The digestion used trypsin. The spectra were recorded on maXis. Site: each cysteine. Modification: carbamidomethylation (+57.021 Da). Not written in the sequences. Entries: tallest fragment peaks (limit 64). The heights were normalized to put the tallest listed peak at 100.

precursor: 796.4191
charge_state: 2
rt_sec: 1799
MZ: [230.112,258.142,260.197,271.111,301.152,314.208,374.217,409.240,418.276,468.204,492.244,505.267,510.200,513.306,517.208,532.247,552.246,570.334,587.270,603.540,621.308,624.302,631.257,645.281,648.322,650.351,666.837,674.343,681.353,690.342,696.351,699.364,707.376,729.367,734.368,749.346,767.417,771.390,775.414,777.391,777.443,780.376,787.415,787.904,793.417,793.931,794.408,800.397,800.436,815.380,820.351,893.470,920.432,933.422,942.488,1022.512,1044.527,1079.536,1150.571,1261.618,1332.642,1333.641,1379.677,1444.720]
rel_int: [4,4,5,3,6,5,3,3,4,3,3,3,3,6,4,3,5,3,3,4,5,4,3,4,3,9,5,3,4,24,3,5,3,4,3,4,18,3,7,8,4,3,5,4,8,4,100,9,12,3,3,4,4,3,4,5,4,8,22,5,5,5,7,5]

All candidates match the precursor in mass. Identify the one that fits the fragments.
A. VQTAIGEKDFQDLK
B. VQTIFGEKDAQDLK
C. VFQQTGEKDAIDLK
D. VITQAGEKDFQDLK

VITQAGEKDFQDLK, labeled D.

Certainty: 99%
Identified fragments:
mz,ion
260.197,y(2)
301.152,internal TQA
314.208,b(3)
513.306,b(5)
650.351,y(5)
681.353,b(7)-H2O
690.342,y(12)^2+
699.364,b(7)
787.415,precursor-H2O^2+
787.904,precursor-NH3^2+
893.470,y(7)
942.488,b(9)
1022.512,y(8)
1079.536,y(9)
1150.571,y(10)
1261.618,y(11)-NH3
1332.642,b(12)
1333.641,b(12) isotope
1379.677,y(12)